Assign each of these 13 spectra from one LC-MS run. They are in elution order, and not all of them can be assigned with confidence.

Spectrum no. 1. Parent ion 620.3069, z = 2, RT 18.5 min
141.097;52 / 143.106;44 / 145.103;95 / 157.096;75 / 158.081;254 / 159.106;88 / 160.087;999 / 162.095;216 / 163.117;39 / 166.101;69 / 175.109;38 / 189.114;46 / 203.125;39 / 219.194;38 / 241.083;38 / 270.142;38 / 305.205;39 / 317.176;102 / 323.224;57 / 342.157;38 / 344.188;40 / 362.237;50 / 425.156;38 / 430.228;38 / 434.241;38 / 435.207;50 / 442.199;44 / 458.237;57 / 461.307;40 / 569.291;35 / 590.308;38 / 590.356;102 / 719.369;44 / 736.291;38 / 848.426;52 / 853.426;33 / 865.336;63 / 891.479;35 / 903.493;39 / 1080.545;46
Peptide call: unassigned
Precursor neutral mass: 1238.599 Da

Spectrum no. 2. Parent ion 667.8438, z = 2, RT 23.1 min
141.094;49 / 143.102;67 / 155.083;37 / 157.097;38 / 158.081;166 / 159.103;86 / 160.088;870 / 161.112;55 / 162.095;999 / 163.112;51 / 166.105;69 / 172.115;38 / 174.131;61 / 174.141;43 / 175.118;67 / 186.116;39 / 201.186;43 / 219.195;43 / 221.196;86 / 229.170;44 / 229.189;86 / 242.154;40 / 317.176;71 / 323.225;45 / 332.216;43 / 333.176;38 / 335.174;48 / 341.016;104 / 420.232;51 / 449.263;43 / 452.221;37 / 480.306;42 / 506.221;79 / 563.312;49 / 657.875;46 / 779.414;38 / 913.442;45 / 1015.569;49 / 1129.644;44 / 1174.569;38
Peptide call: no peptide assigned
Precursor neutral mass: 1333.673 Da

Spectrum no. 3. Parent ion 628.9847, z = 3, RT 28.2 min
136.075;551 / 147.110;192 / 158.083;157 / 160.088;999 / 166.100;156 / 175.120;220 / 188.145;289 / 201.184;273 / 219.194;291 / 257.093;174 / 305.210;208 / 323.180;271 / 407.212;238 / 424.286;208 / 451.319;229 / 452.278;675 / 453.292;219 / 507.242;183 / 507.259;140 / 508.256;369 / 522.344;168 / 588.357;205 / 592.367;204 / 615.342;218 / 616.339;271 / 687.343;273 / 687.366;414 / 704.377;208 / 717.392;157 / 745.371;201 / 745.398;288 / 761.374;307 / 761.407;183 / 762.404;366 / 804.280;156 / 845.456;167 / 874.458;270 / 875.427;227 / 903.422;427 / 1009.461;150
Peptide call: unidentified
Precursor neutral mass: 1883.932 Da

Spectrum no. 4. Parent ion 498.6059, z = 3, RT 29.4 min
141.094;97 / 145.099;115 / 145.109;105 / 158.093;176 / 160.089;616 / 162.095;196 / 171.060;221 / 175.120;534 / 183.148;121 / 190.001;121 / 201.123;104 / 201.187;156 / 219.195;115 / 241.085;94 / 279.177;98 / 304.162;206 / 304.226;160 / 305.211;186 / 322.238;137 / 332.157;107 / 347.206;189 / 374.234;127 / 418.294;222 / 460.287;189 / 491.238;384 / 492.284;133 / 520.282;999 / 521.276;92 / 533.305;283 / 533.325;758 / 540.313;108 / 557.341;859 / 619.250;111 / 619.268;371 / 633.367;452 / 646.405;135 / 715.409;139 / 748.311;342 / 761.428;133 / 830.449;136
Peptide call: unassigned
Precursor neutral mass: 1492.796 Da

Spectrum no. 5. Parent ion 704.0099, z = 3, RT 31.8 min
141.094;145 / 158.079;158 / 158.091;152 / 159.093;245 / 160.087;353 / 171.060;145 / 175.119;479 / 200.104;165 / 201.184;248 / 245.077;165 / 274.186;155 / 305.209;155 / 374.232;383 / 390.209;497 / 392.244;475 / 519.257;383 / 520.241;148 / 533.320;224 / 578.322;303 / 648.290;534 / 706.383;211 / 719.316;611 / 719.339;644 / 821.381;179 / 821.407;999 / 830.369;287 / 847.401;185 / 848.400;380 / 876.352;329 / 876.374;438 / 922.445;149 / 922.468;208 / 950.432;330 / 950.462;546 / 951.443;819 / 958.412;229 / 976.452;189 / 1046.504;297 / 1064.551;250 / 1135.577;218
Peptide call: unassigned
Precursor neutral mass: 2109.008 Da

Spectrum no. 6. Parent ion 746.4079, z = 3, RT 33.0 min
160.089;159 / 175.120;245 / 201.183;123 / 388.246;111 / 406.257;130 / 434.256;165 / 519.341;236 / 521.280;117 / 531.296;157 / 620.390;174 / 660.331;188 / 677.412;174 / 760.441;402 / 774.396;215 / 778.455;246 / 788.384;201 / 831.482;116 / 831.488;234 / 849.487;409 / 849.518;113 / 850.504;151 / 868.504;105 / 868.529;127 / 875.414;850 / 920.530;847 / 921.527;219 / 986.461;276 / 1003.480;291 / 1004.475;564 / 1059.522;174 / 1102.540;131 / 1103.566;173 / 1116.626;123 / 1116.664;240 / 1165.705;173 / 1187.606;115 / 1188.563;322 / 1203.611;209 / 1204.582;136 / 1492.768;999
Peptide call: unknown
Precursor neutral mass: 2236.202 Da
A peptide near this m/z would explain some peaks: (+304.21)-TLTGTAALTVQSQEENLR, charge 3, m/z 746.07; its peaks: 175.12: y1, 519.34: b2, 620.39: b3, 660.33: y5, 677.41: b4, 920.53: b7, 1003.48: y8

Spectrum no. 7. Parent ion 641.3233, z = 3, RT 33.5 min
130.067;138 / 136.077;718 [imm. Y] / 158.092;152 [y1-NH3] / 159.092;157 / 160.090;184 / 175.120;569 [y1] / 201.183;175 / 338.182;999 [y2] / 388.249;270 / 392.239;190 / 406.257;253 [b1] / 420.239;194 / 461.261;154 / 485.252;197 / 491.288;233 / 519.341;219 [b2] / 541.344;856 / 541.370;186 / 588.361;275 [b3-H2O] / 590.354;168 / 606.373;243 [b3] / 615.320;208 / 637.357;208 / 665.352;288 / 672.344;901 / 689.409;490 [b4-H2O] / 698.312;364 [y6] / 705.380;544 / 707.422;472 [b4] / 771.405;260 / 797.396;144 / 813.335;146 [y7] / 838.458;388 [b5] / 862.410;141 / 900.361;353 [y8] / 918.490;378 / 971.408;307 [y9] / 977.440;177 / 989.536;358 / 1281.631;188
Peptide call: (+304.21)-TLSTMIASDTSGDYR
Estimated confidence: probable, 90%
Theoretical neutral mass: 1920.9406 Da
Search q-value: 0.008
Precursor neutral mass: 1920.948 Da
Stretches of unproven order: T10-D13

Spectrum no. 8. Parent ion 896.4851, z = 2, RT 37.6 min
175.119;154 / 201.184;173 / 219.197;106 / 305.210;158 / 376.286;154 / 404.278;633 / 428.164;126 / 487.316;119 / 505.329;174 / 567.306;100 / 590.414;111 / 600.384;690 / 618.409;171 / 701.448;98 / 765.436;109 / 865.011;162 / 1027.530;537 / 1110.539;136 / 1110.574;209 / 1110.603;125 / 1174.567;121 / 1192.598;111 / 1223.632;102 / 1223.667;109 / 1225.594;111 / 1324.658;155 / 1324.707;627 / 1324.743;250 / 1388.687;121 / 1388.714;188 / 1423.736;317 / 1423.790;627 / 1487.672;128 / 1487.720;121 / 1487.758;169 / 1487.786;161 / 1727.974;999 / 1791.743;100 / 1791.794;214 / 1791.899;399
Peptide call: not identified
Precursor neutral mass: 1790.956 Da

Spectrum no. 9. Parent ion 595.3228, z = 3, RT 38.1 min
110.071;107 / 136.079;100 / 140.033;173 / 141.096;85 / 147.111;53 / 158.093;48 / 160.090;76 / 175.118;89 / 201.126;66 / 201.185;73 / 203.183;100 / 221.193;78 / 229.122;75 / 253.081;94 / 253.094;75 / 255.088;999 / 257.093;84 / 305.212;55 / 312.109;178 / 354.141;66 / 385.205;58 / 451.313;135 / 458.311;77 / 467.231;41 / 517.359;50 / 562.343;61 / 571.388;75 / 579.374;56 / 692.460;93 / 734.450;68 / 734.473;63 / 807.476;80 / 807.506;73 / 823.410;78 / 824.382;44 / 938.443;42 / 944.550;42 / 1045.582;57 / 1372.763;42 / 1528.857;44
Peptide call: unidentified
Precursor neutral mass: 1782.947 Da

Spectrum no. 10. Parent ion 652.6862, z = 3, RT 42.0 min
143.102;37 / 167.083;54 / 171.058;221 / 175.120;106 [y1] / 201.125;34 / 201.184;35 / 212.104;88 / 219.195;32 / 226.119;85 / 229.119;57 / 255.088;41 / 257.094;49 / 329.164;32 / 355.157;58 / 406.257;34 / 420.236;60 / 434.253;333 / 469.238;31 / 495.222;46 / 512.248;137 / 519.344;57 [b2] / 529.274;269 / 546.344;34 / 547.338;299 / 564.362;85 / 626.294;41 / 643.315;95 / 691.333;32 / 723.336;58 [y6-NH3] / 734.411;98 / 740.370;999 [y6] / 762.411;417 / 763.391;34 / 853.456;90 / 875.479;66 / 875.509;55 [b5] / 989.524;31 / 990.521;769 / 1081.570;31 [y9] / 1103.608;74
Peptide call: (+304.21)-LTVC(+57.02)PIIDGEEHLR
Estimated confidence: unlikely, 30%
Alternatives: anything else (likely, 70%)
Precursor neutral mass: 1955.037 Da

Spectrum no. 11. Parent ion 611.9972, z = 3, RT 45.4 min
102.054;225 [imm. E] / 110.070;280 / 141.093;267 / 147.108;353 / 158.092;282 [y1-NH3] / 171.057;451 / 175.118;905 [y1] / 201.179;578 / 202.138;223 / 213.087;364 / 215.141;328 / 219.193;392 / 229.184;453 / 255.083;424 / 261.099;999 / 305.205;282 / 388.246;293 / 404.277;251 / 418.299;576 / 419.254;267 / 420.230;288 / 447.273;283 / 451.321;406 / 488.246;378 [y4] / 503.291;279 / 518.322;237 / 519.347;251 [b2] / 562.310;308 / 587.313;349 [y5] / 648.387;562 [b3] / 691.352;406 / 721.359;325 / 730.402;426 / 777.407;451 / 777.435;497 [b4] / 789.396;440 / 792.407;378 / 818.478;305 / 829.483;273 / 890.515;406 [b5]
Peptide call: (+304.21)-TLEEILEDVPESR
Estimated confidence: probable, 90%
Theoretical neutral mass: 1832.9674 Da
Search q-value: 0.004
Precursor neutral mass: 1832.970 Da
Stretches of unproven order: T1-L2, L6-D8, P10-S12

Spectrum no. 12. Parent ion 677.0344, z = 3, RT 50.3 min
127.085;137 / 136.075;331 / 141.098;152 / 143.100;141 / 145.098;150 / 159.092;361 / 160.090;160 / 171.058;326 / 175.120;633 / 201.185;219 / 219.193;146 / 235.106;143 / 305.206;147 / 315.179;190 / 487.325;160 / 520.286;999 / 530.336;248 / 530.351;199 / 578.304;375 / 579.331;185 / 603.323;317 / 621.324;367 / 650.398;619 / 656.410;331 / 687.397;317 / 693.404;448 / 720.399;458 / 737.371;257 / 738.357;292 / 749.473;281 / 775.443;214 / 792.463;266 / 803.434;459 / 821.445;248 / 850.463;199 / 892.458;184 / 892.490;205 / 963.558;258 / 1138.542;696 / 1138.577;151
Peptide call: not identified
Precursor neutral mass: 2028.081 Da

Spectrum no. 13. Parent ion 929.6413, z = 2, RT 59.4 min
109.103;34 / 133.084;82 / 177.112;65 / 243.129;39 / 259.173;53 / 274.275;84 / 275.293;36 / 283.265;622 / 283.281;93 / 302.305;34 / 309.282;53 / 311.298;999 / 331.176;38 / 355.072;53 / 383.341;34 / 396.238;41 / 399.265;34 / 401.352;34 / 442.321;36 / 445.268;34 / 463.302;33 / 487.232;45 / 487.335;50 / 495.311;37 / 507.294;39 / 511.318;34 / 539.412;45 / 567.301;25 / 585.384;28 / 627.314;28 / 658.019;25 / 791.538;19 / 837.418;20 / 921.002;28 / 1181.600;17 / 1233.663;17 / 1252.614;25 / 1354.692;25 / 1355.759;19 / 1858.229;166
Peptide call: none found
Precursor neutral mass: 1857.268 Da

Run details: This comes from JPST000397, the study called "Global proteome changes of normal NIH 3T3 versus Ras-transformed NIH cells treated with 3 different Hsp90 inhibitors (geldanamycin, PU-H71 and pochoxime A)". Sample organism: Mus musculus. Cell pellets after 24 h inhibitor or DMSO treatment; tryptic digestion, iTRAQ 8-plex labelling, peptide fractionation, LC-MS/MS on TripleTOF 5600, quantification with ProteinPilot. The sample: material: cultured fibroblast cells; time: 24 h treatment; medium: DMEM with 10% fetal bovine serum; mixed in run: normal NIH-3T3 and Ras-transformed NIH-3T3 cells treated with vehicle (DMSO), geldanamycin, PU-H71 or pochoxime A. Protein cleavage by trypsin. These spectra were measured on TripleTOF 5600.